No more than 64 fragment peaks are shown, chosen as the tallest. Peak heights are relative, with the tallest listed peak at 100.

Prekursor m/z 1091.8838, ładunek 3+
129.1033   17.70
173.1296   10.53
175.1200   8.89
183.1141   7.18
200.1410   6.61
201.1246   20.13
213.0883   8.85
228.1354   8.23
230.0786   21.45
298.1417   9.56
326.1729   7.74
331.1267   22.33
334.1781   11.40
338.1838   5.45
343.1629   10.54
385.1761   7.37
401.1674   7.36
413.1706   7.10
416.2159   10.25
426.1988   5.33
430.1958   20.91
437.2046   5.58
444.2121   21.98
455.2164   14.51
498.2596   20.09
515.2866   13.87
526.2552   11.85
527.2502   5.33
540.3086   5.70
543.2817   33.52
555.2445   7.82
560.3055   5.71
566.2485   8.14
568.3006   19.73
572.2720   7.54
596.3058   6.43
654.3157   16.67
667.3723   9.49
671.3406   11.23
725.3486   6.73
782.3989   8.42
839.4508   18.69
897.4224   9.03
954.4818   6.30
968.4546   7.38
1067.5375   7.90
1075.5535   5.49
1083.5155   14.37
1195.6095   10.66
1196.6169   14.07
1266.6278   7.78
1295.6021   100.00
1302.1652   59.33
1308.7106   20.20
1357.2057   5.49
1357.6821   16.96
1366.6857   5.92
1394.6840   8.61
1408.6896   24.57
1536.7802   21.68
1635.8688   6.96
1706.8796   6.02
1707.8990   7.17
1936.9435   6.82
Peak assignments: 175.12 (y1), 338.18 (y2), 568.30 (y4), 839.45 (y7), 954.48 (y8), 1083.52 (y9), 1295.60 (y11), 1408.69 (y12), 1536.78 (y13), 1635.87 (y14), 1706.88 (y15), 1936.94 (y17), 1302.17 (y23 2+), 201.12 (b2), 430.20 (b4), 543.28 (b5), 671.34 (b6), 1357.68 (y24-NH3 2+), 183.11 (b2-H2O), 298.14 (b3-H2O), 413.17 (b4-NH3), 526.26 (b5-NH3), 654.32 (b6-NH3), 173.13 (a2), 515.29 (a5), 200.14 (int. NL-CO), 213.09 (int. PD), 228.14 (int. NL), 230.08 (int. DN), 326.17 (int. PDL), 331.13 (int. TDN), 343.16 (int. DNL), 401.17 (int. VDDA), 444.21 (int. TDNL), 455.22 (int. PDLE), 667.37 (int. PDLELV)
First choice: VTDNLQPDLELVDDAVKIPDEDSIAMVYR
Reliability: 99%
Theoretical neutral mass: 3272.6122 Da; Precursor error: +5.3 ppm; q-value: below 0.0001; From protein: Cysteine synthase 1 (CAALFM_C704210CA, A0A1D8PRJ1); Protein positions: 263-291; Taxon: Candida albicans; Neutral mass: 3272.630 Da
Probably co-isolated: IYGLNNIQAEELVEFSSGAK [z=2] - 334.18 (b3), 596.31 (y6), 725.35 (y7), 1266.63 (y12), 1394.68 (y13)

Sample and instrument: Sample source (organism): Candida albicans. Experimental condition: material: isolated mitochondria; extract: FASP trypsin digest. Digestion: trypsin. Fragmentation by HCD; spectra measured on LTQ Orbitrap Elite.